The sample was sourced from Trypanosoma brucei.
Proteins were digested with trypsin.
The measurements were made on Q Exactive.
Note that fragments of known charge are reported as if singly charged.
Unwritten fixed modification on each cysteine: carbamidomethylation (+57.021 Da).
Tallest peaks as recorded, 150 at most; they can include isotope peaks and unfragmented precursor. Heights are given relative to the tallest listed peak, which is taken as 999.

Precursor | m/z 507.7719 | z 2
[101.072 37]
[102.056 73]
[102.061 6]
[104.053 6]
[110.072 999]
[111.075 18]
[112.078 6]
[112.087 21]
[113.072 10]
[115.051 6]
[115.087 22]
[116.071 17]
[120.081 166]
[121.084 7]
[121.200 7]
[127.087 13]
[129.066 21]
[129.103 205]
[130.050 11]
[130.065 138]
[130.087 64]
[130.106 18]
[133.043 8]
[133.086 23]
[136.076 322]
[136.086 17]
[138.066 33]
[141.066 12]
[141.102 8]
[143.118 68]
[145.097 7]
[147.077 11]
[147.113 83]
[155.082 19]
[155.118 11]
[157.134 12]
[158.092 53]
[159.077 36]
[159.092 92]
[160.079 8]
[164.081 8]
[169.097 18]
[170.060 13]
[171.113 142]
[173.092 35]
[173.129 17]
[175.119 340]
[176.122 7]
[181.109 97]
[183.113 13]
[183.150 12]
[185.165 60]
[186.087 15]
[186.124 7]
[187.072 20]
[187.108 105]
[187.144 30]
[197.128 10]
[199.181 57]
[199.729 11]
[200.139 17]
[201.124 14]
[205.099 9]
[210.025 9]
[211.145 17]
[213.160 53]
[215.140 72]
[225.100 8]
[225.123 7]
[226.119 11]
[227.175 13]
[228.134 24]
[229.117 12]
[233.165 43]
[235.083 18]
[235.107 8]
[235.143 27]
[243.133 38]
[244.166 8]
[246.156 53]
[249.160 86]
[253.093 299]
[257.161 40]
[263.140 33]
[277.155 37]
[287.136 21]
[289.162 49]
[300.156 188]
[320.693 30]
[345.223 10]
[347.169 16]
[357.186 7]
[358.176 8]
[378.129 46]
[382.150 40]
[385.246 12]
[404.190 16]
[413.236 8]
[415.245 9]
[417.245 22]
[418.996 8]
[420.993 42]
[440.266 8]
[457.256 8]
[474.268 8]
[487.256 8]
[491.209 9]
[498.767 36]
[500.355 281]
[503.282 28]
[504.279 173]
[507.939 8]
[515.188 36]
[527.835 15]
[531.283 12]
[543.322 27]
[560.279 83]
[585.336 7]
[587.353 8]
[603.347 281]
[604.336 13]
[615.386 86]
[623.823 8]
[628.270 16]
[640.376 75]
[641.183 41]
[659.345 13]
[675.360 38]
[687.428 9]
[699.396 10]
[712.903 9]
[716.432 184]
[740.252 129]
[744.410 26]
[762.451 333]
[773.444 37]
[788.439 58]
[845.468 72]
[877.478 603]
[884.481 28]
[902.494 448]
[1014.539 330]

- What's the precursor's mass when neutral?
  1013.529 Da, the result of (m/z minus 1.00728) times 2.

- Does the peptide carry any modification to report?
  No, nothing to report.

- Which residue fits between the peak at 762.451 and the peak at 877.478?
  Observed difference: 115.027. Matching residue: aspartate (D). Residue mass: 115.027.

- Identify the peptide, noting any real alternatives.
  HDFDLIVR
Match probability: 99%

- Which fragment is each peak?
  - 110.072: imm H
- 111.075: imm H isotope
- 112.087: imm R-NH3
- 120.081: imm F
- 121.084: imm F isotope
- 158.092: y1-NH3
- 175.119: y1
- 176.122: y1 isotope
- 225.100: a2
- 235.083: b2-H2O
- 253.093: b2
- 257.161: y2-NH3
- 378.129: int DFD
- 382.150: b3-H2O
- 498.767: parent-H2O++
- 500.355: y4
- 515.188: b4
- 615.386: y5
- 628.270: b5
- 762.451: y6
- 877.478: y7
- 1014.539: parent